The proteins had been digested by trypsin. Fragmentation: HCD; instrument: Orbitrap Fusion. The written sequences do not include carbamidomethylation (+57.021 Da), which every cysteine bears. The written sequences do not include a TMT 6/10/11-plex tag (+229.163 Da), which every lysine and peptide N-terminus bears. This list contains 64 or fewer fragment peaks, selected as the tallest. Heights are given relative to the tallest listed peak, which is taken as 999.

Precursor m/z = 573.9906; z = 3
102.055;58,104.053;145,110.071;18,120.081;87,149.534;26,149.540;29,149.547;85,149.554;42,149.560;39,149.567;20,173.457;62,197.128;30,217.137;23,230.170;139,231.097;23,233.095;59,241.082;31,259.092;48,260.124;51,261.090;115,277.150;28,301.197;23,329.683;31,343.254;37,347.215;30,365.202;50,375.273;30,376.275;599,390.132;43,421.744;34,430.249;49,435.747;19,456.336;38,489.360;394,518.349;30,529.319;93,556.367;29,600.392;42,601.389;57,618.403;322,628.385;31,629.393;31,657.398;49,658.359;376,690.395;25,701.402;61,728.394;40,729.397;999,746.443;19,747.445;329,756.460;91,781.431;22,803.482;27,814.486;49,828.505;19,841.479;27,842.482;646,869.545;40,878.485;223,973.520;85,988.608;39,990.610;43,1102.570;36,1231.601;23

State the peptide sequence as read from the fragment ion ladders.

Neutral mass 1718.950 Da (precursor m/z 573.9906, 3+).

y series, read from the C-terminus, beginning at water plus a proton (19.018):
y1 376.275: +357.257 = K(+229.16)
y2 489.360: +113.085 = L/I
y3 618.403: +129.043 = tentatively E
y4 747.445: +129.042 = E
y5 878.485: +131.040 = M
Delta mass, final y ion to intact peptide (MH+): 841.47 = a stretch of undetermined residues

The b ladder begins at 1.007 (a proton) and is read from the N-terminus:
b2 430.249: +429.242 = possibly A + E, after taking off the terminal +229.16 (order not shown)
b3 529.319: +99.070 = V
b4 658.359: +129.040 = E
b5 729.397: +71.038 = A
b6 842.482: +113.085 = L/I
b7 973.520: +131.038 = M
b8 1102.570: +129.050 = E
b9 1231.601: +129.031 = tentatively E
MH+ - H2O - last b ion: 470.35 = possibly K(+229.16) + L/I (order not shown)

These singly charged ions give only part of the sequence: (429.242 Da)VEALME(129.031 Da)LK. Any L could be I.

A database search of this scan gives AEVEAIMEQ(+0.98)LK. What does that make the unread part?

(+229.16)-AE weighs 429.243, for the gap of 429.242.
Q(+0.98) weighs 129.043, for the gap of 129.031.
Calculated mass 1718.953 Da; observed 1718.950 Da.

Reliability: confident
Labelled peaks: 102.055 immonium E, 104.053 immonium M, 230.170 tag ion, 231.097 internal EQ(+0.98)-CO, 233.095 internal ME-CO, 241.082 internal EQ(+0.98)-H2O, 259.092 internal EQ(+0.98), 261.090 internal ME, 376.275 y1, 390.132 internal MEQ(+0.98), 430.249 b2, 489.360 y2, 529.319 b3, 600.392 y3-H2O, 618.403 y3, 658.359 b4, 701.402 a5, 729.397 b5, 747.445 y4, 814.486 a6, 842.482 b6, 878.485 y5, 973.520 b7, 1102.570 b8, 1231.601 b9